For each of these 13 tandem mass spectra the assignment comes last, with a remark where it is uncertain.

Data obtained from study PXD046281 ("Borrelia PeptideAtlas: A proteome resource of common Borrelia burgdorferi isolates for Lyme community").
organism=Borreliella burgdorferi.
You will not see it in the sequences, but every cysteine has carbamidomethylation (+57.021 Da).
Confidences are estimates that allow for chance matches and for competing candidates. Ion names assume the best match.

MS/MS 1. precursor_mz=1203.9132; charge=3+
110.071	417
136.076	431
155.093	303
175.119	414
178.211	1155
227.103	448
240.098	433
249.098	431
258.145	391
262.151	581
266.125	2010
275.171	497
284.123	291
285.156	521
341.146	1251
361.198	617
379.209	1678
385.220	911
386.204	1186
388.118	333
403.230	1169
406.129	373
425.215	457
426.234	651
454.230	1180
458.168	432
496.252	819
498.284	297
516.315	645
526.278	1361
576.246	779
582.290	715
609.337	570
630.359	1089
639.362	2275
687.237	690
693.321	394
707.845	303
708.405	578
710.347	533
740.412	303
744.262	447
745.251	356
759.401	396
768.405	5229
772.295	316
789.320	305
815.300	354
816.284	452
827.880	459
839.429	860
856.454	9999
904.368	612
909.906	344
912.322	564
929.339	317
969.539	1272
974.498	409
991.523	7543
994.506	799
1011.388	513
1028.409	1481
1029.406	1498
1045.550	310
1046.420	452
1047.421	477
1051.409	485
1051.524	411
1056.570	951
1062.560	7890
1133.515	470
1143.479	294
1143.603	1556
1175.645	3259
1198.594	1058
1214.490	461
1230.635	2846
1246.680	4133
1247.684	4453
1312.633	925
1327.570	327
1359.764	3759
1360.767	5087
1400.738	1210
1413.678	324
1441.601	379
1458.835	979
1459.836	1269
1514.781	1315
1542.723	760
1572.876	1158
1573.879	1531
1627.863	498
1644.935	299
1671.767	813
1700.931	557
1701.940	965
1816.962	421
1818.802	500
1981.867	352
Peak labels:
275.17: y2
403.23: y3
516.32: y4
630.36: y5
759.40: y6
856.45: y7
969.54: y8
1056.57: y9
1143.60: y10
1230.64: y11
1400.74: y13
1514.78: y14
1627.86: y15
266.13: b2
379.21: b3
526.28: b4
639.36: b5
768.41: b6
994.51: b8
1051.52: b9
1198.59: b10
1312.63: b11
1413.68: b12
1542.72: b13
1671.77: b14
1818.80: b15
909.91: b15²⁺
1981.87: b16
1133.52: b19²⁺
258.15: y2-NH3
385.22: y3-H2O
386.20: y3-NH3
839.43: y7-NH3
249.10: b2-NH3
361.20: b3-H2O
827.88: b14-NH3²⁺
498.28: a4
740.41: a6
227.10: EP internal
284.12: PEG internal
285.16: LNG internal
341.15: PEN internal
388.12: EEM[+15.9949]-H2O internal
406.13: EEM[+15.9949] internal
454.23: LPEN internal
582.29: PENIQ internal
710.35: PENIQQ internal
110.07: H immonium
136.08: Y immonium
Candidate sequences:
1. HQIFIEPEGFNTEEM[+15.9949]YLNGLSSSLPENIQQK at M+1 [confident]
Calculated mass: 3607.7141 Da | Bond coverage: 27 of 30 | Precursor neutral mass: 3608.718 Da (M+1 peak) | Order not shown by the fragments: H1-Q2, P7-E8, Q30-K31

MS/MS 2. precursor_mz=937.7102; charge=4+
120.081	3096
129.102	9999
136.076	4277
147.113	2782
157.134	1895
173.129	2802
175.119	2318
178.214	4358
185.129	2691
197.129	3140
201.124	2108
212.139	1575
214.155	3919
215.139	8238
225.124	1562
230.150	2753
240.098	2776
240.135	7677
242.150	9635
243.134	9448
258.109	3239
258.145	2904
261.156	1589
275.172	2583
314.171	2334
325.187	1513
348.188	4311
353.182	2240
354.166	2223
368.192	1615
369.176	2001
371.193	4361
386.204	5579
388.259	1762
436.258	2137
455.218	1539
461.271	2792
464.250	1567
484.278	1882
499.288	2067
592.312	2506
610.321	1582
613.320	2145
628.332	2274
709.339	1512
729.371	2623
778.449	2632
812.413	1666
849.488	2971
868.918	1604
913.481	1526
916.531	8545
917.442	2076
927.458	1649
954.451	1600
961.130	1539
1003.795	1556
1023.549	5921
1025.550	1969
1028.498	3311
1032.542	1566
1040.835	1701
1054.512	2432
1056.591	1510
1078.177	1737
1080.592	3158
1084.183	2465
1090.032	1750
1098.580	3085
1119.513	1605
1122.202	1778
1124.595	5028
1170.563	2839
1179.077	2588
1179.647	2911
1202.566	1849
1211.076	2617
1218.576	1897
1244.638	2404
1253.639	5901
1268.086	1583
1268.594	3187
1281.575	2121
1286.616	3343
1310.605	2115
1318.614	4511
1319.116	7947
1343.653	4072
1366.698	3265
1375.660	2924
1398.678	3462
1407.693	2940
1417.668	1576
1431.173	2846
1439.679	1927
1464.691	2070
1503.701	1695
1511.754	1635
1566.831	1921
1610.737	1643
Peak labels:
147.11: y1
261.16: y2
348.19: y3
461.27: y4
592.31: y5
729.37: y6
1281.58: y10
1268.09: y21²⁺
1318.61: y22²⁺
1503.70: y25²⁺
258.15: b3
386.20: b4
499.29: b5
628.33: b6
129.10: y1-H2O
812.41: y7-CH4SO
1054.51: y9-CH4SO
1286.62: y22-CH4SO²⁺
240.14: b3-H2O
368.19: b4-H2O
369.18: b4-NH3
610.32: b6-H2O
1439.68: b13-NH3
230.15: a3
353.18: QIE-H2O internal
371.19: QIE internal
484.28: IQIE internal
136.08: Y immonium
1268.59: y21²⁺+i
1319.12: y22²⁺+i
Candidate sequences:
1. GSIQIEIEQLTDEINRIADQAQYNQM[+15.9949]HMLSNK at M+1 [possible]
2. GSIQIEIEQLTDEIN[+0.9840]RIADQAQYNQM[+15.9949]HMLSNK [unlikely]
3. GSIQIEIEQLTDEINRIADQAQYN[+0.9840]QM[+15.9949]HMLSNK [unlikely]
Precursor neutral mass: 3746.812 Da (M+1 peak)

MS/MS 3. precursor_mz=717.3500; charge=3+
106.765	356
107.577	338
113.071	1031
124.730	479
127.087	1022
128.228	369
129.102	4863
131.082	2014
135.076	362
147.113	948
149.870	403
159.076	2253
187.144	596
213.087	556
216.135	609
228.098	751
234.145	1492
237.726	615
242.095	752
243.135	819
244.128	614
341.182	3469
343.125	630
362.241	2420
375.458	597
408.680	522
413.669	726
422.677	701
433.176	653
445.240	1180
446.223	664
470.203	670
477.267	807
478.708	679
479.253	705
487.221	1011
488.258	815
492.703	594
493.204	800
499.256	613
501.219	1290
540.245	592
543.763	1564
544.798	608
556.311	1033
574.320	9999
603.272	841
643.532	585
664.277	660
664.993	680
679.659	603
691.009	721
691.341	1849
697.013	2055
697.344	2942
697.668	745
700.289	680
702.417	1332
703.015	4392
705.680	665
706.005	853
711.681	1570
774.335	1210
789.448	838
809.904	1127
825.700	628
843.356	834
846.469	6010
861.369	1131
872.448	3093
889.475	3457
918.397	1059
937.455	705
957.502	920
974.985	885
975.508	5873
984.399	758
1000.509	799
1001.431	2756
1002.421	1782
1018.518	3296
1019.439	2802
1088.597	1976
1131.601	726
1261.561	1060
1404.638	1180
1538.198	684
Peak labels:
147.11: y1
234.15: y2
362.24: y3
477.27: y4
574.32: y5
702.42: y6
789.45: y7
846.47: y8
975.51: y9
488.26: y9²⁺
1088.60: y10
544.80: y10²⁺
809.90: y16²⁺
974.99: y19²⁺
408.68: b8²⁺
129.10: y1-H2O
216.14: y2-H2O
556.31: y5-H2O
957.50: y9-H2O
479.25: y9-H2O²⁺
341.18: KPD internal
Candidate sequences:
1. [+42.0106]-GTSDKNNGSGTLEGSKPDKSK at M+1 [confident]
Calculated mass: 2148.0295 Da | Bond coverage: 13 of 20 | Precursor neutral mass: 2149.028 Da (M+1 peak) | Order not shown by the fragments: G1-T2, S3-K5, N6-G8, S9-T11

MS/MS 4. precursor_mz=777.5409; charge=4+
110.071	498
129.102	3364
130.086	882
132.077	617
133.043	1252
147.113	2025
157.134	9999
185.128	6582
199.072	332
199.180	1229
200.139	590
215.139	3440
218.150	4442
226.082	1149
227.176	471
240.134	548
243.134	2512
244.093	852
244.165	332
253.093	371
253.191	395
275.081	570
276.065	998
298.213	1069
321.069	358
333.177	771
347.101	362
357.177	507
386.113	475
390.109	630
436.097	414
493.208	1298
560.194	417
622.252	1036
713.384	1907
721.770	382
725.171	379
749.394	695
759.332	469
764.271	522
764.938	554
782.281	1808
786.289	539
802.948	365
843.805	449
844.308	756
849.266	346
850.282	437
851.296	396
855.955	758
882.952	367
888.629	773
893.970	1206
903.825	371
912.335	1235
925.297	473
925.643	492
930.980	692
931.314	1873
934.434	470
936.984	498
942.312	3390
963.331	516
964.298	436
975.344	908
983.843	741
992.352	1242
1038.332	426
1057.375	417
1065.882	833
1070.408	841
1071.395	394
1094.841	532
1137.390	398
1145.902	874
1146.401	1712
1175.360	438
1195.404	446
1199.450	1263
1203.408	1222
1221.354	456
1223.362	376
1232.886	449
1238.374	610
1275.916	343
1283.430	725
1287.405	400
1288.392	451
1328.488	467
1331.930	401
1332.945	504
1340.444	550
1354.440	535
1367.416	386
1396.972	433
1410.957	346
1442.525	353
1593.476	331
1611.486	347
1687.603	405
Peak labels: no ion series assigned
Candidate sequences: unknown
Precursor neutral mass: 3106.134 Da

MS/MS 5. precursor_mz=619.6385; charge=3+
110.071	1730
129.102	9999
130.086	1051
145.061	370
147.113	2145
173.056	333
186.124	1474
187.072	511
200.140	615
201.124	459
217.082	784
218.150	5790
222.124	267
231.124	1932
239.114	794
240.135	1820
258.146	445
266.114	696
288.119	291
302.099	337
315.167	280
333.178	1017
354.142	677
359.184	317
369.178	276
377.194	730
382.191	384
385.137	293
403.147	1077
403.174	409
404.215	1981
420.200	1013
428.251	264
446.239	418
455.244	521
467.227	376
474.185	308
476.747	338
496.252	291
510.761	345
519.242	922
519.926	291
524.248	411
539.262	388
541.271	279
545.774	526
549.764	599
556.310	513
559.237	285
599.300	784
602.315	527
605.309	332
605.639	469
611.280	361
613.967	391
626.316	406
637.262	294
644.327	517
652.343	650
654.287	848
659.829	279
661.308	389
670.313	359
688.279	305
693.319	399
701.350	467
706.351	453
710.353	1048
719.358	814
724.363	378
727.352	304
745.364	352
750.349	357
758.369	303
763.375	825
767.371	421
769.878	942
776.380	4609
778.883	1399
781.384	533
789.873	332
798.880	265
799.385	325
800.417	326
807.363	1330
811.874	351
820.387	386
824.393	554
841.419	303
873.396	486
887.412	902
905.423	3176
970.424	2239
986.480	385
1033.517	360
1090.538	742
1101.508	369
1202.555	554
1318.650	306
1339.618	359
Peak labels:
147.11: y1
218.15: y2
333.18: y3
404.22: y4
519.24: y5
719.36: y7
776.38: y8
905.42: y9
1033.52: y10
1090.54: y11
545.77: y11²⁺
602.32: y12²⁺
1318.65: y13
659.83: y13²⁺
710.35: y14²⁺
778.88: y15²⁺
129.10: y1-H2O
130.09: y1-NH3
200.14: y2-H2O
201.12: y2-NH3
315.17: y3-H2O
701.35: y7-H2O
758.37: y8-H2O
887.41: y9-H2O
769.88: y15-H2O²⁺
186.12: GK internal
187.07: EG internal
217.08: TD internal
239.11: HT internal
240.14: KE-H2O internal
258.15: KE internal
288.12: TDA internal
302.10: DAD internal
354.14: HTD internal
403.15: TDAD internal
428.25: LGKE internal
467.23: HTDL internal
110.07: H immonium
Candidate sequences:
1. [+42.0106]-EKHTDLGKEGVTDADAK at M+1 [confident]
Calculated mass: 1854.8959 Da | Bond coverage: 14 of 16 | Precursor neutral mass: 1855.894 Da (M+1 peak) | Order not shown by the fragments: E1-K2, V11-T12

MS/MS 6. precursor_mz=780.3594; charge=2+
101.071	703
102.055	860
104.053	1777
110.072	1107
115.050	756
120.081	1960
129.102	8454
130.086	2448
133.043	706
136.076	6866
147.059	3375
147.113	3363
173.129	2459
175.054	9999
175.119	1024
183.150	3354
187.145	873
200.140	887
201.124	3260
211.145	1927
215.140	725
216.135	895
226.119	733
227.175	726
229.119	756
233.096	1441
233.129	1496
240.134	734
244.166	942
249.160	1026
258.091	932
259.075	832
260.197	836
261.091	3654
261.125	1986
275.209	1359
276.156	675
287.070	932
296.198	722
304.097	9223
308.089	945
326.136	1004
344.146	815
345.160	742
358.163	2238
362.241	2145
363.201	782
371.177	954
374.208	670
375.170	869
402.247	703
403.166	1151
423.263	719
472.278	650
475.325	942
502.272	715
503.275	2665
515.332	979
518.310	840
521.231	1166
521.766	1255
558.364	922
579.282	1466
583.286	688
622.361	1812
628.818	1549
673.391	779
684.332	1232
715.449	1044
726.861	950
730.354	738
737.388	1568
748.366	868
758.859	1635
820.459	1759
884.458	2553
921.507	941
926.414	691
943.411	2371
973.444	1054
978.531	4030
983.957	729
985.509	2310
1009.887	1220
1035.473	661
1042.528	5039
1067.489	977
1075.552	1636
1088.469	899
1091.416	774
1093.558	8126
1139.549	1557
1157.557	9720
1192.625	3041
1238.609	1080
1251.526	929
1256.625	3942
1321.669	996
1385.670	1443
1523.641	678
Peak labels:
147.11: y1
275.21: y2
362.24: y3
475.33: y4
622.36: y5
737.39: y6
884.46: y7
985.51: y8
1042.53: y9
521.77: y9²⁺
1157.56: y10
579.28: y10²⁺
1256.63: y11
628.82: y11²⁺
1385.67: y12
129.10: y1-H2O
130.09: y1-NH3
558.36: y5-CH4SO
673.39: y6-CH4SO
820.46: y7-CH4SO
921.51: y8-CH4SO
978.53: y9-CH4SO
1093.56: y10-CH4SO
1139.55: y10-H2O
1192.63: y11-CH4SO
1238.61: y11-H2O
1321.67: y12-CH4SO
684.33: y12-H2O²⁺
326.14: EVD-H2O internal
344.15: EVD internal
102.06: E immonium
104.05: M immonium
120.08: F immonium
Candidate sequences:
1. [+42.0106]-MEVDGTFDM[+15.9949]ISKK at M+1 [confident]
Calculated mass: 1557.7055 Da | Bond coverage: 12 of 12 | Precursor neutral mass: 1558.704 Da (M+1 peak) | Order not shown by the fragments: none

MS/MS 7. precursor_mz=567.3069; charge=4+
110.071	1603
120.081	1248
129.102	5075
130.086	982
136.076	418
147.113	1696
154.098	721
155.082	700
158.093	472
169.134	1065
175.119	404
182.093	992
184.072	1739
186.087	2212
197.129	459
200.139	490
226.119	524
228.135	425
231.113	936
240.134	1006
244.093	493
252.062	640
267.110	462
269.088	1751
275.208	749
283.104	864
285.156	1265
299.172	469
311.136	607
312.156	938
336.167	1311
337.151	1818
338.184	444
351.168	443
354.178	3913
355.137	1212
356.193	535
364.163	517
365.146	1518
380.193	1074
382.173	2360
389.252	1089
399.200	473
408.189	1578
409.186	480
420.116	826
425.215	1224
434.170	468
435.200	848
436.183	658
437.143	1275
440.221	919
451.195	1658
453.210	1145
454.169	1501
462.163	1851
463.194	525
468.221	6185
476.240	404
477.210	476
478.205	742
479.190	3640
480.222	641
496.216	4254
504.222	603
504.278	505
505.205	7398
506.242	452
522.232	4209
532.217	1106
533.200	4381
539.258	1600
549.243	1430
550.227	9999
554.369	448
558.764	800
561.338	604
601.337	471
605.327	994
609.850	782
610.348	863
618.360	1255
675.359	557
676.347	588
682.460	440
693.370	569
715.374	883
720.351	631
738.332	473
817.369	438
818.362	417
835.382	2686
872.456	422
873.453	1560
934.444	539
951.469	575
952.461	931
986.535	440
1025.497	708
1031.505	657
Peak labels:
147.11: y1
275.21: y2
389.25: y3
504.28: y4
605.33: y5
720.35: y6
835.38: y7
934.44: y8
312.16: y8³⁺
1031.51: y9
554.37: b5
682.46: b6
561.34: b10²⁺
618.36: b11²⁺
129.10: y1-H2O
130.09: y1-NH3
817.37: y7-H2O
818.36: y7-NH3
409.19: y7-H2O²⁺
169.13: b3-H2O²⁺
609.85: b11-NH3²⁺
873.45: b16-NH3²⁺
610.35: b11-NH3²⁺+i
Candidate sequences:
1. KLLQAKPVDQNPVDDTN[+0.9840]NKK [likely]
2. KLLQAKPVDQNPVDDTNN[+0.9840]KK [unlikely]
The fragments leave the site open.
Precursor neutral mass: 2265.198 Da

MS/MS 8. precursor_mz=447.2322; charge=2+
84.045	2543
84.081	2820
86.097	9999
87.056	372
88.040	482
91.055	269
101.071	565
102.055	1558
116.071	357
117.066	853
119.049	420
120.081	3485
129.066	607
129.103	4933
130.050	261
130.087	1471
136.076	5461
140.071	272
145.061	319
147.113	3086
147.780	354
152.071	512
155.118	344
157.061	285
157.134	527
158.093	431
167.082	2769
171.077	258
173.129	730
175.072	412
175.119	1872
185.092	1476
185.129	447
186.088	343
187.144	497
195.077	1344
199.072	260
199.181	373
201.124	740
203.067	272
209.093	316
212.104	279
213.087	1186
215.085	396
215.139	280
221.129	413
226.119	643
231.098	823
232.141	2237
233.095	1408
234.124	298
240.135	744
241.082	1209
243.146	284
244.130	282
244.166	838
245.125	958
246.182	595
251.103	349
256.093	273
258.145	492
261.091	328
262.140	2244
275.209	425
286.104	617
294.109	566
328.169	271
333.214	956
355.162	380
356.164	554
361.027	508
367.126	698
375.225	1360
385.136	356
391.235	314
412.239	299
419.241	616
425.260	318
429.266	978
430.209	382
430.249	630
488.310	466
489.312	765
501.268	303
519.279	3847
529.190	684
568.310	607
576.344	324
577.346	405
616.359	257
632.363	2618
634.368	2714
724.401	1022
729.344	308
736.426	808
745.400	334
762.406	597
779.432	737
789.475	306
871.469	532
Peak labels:
147.11: y1
246.18: y2
333.21: y3
519.28: y5
632.36: y6
261.09: b2
129.10: y1-H2O
130.09: y1-NH3
501.27: y5-H2O
745.40: y7-H2O
356.16: b3-H2O
102.06: a1
233.10: a2
84.05: E-H2O immonium
84.08: K-NH3 immonium
86.10: L/I immonium
Candidate sequences:
1. EMLAN[+0.9840]SVK at M+1 [probable]
Calculated mass: 891.4372 Da | Bond coverage: 5 of 7 | Protein: Outer surface protein C (ospC, Q44977) | Species: Borreliella burgdorferi | Precursor neutral mass: 892.450 Da (M+1 peak) | Order not shown by the fragments: E1-M2, A4-N5

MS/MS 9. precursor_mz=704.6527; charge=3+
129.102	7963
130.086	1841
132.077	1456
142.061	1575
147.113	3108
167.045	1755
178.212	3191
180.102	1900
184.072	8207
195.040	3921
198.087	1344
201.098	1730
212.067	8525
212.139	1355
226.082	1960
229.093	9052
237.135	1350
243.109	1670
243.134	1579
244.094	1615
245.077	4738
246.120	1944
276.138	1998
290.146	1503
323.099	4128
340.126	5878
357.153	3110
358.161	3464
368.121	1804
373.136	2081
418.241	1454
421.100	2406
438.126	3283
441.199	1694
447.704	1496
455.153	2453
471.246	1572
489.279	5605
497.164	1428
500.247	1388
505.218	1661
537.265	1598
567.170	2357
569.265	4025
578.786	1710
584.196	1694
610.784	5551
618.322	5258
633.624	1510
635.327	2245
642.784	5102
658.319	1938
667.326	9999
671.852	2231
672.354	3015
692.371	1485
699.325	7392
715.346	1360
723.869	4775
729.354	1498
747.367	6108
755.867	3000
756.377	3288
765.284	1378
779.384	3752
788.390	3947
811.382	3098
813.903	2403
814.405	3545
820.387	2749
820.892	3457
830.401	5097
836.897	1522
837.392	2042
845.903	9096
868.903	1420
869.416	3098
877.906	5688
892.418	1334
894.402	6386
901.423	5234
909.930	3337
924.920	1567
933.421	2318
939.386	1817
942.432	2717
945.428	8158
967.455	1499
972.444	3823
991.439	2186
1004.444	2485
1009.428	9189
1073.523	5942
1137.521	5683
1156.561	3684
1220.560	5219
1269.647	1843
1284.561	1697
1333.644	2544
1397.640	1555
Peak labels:
147.11: y1
418.24: y3
489.28: y4
618.32: y5
747.37: y6
894.40: y7
447.70: y7²⁺
1009.43: y8
505.22: y8²⁺
1137.52: y9
569.27: y9²⁺
1284.56: y10
642.78: y10²⁺
1397.64: y11
699.33: y11²⁺
755.87: y12²⁺
820.39: y13²⁺
877.91: y14²⁺
229.09: b2
357.15: b3
129.10: y1-H2O
130.09: y1-NH3
729.35: y6-H2O
830.40: y7-CH4SO
945.43: y8-CH4SO
1073.52: y9-CH4SO
537.27: y9-CH4SO²⁺
1220.56: y10-CH4SO
610.78: y10-CH4SO²⁺
1333.64: y11-CH4SO
667.33: y11-CH4SO²⁺
723.87: y12-CH4SO²⁺
788.39: y13-CH4SO²⁺
811.38: y13-H2O²⁺
845.90: y14-CH4SO²⁺
868.90: y14-H2O²⁺
933.42: y15-NH3²⁺
212.07: b2-NH3
340.13: b3-NH3
455.15: b4-NH3
584.20: b5-NH3
201.10: a2
358.16: DEI internal
373.14: QDE internal
471.25: DEIL internal
756.38: y12²⁺+i
820.89: y13²⁺+i
869.42: y14-H2O²⁺+i
Candidate sequences:
1. NNQDEILM[+15.9949]KDM[+15.9949]EEARDK at M+1 [confident]
Calculated mass: 2109.9307 Da | Bond coverage: 14 of 16 | Precursor neutral mass: 2110.936 Da (M+1 peak) | Order not shown by the fragments: R15-D16

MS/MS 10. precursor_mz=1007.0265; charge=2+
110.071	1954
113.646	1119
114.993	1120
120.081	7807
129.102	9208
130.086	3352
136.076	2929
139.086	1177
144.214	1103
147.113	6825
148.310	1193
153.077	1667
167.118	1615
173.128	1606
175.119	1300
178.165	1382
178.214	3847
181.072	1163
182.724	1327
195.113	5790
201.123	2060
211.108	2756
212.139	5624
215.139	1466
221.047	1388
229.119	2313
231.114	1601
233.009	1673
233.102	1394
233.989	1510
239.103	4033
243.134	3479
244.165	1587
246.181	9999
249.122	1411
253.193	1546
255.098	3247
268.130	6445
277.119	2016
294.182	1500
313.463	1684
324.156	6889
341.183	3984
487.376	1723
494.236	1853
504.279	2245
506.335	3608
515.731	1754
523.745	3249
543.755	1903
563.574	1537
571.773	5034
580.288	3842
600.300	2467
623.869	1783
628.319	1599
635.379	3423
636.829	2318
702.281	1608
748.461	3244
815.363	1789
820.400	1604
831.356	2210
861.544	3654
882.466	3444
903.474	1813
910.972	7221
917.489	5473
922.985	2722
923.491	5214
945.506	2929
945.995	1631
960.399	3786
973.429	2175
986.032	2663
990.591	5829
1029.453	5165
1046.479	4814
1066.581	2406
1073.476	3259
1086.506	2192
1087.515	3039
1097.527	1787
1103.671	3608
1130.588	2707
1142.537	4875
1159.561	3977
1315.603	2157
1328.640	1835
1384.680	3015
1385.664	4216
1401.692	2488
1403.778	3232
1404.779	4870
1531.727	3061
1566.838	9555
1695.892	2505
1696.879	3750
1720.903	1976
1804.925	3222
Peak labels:
147.11: y1
246.18: y2
506.34: y4
635.38: y5
748.46: y6
861.54: y7
990.59: y8
1103.67: y9
1403.78: y12
1566.84: y13
1695.89: y14
129.10: y1-H2O
130.09: y1-NH3
120.08: F immonium
136.08: Y immonium
1404.78: y12+i
1696.88: y14+i
Candidate sequences:
1. [+42.0106]-M[+15.9949]KEYGNEIELIEFIVK [probable]
Calculated mass: 2012.0176 Da | Precursor mass error: +10.3 ppm | Bond coverage: 11 of 15 | Precursor neutral mass: 2012.038 Da | Order not shown by the fragments: M1-K2, G5-E7, F13-I14

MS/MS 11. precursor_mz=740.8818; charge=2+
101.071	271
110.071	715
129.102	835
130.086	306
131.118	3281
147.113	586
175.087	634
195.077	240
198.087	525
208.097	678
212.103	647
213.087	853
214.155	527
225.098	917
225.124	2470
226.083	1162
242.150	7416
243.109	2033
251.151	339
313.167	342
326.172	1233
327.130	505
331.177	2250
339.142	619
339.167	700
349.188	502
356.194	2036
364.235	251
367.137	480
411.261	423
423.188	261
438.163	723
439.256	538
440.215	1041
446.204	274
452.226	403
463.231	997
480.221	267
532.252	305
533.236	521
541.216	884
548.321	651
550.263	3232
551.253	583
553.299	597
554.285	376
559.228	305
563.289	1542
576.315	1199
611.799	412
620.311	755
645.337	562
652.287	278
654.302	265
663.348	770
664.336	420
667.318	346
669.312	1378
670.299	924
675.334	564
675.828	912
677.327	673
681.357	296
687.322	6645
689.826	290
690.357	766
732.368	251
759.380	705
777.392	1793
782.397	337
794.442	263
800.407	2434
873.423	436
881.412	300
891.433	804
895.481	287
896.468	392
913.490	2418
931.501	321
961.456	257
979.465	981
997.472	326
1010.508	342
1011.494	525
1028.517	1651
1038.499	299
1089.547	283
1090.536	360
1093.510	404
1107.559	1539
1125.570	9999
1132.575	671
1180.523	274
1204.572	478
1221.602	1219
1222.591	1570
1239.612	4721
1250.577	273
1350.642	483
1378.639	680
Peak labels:
147.11: y1
349.19: y2
463.23: y3
550.26: y4
687.32: y5
800.41: y6
913.49: y7
1028.52: y8
1125.57: y9
563.29: y9²⁺
1239.61: y10
620.31: y10²⁺
242.15: b2
356.19: b3
681.36: b6
794.44: b7
931.50: b8
1132.58: b10
129.10: y1-H2O
130.09: y1-NH3
331.18: y2-H2O
446.20: y3-NH3
532.25: y4-H2O
533.24: y4-NH3
669.31: y5-H2O
670.30: y5-NH3
782.40: y6-H2O
895.48: y7-H2O
896.47: y7-NH3
1010.51: y8-H2O
1011.49: y8-NH3
1107.56: y9-H2O
554.29: y9-H2O²⁺
1221.60: y10-H2O
1222.59: y10-NH3
611.80: y10-NH3²⁺
1350.64: y11-NH3
675.33: y11-H2O²⁺
675.83: y11-NH3²⁺
225.12: b2-NH3
339.17: b3-NH3
663.35: b6-H2O
664.34: b6-NH3
214.16: a2
732.37: prec-NH3²⁺
212.10: NP internal
213.09: PD internal
225.10: HS internal
243.11: QN internal
251.15: IH internal
326.17: PDL internal
327.13: NPD internal
339.14: HSN internal
364.24: LIH internal
439.26: PDLI internal
440.22: NPDL internal
452.23: IHSN internal
541.22: HSNW[+15.9949] internal
576.32: PDLIH internal
101.07: Q immonium
110.07: H immonium
Candidate sequences:
1. IQNPDLIHSNW[+15.9949]K [confident]
Calculated mass: 1479.7470 Da | Precursor mass error: +1.4 ppm | Bond coverage: 10 of 11 | Precursor neutral mass: 1479.749 Da | Order not shown by the fragments: I1-Q2

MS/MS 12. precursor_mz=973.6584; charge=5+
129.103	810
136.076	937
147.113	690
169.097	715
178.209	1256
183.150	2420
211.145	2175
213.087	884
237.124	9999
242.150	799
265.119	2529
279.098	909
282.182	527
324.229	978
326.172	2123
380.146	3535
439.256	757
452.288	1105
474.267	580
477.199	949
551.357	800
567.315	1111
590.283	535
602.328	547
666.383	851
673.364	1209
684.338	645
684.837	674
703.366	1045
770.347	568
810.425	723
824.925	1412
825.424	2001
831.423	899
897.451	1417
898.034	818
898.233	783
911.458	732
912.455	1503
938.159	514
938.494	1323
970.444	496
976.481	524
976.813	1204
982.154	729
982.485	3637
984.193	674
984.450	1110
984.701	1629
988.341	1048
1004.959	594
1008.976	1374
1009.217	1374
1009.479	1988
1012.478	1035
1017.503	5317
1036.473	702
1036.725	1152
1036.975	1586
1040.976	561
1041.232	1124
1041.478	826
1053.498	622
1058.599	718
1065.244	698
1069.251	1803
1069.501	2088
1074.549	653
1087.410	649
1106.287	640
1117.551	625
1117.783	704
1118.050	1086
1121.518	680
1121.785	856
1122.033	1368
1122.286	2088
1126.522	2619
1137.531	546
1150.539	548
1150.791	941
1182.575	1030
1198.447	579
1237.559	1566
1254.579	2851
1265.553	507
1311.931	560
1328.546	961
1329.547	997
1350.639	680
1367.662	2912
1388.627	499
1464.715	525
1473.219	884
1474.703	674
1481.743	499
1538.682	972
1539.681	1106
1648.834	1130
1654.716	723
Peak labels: no ion series assigned
Candidate sequences: no peptide assigned
Precursor neutral mass: 4863.256 Da

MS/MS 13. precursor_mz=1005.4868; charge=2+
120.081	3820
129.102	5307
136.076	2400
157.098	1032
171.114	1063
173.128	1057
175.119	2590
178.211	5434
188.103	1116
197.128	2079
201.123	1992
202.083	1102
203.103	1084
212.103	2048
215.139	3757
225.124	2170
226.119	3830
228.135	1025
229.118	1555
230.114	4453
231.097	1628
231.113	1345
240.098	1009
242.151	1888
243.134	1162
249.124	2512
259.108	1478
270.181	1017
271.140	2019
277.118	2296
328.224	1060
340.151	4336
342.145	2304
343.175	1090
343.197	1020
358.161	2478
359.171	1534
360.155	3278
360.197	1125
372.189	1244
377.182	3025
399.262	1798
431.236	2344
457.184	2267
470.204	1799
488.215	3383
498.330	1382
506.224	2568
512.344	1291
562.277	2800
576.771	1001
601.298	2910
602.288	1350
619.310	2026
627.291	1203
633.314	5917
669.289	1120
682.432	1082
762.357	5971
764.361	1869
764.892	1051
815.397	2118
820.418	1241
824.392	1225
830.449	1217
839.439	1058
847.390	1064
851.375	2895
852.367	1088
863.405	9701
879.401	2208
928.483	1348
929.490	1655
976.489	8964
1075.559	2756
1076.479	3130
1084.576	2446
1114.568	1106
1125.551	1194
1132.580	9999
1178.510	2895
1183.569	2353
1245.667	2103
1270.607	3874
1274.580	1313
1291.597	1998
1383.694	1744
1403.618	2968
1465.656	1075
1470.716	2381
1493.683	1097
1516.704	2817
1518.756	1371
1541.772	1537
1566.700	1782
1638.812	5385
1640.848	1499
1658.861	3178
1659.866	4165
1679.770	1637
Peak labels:
175.12: y1
360.20: y3
431.24: y4
562.28: y5
633.31: y6
762.36: y7
863.41: y8
976.49: y9
1075.56: y10
1132.58: y11
1245.67: y12
225.12: b2
343.18: y3-NH3
1114.57: y11-H2O
197.13: a2
270.18: LGV internal
Candidate sequences:
1. [-18.0106]-EIWGS[+79.9663]QLGVITEAMANAR at M+2 [probable]
Calculated mass: 2006.9285 Da | Bond coverage: 12 of 17 | Precursor neutral mass: 2008.959 Da (M+2 peak) | Order not shown by the fragments: E1-I2, W3-Q6, N16-A17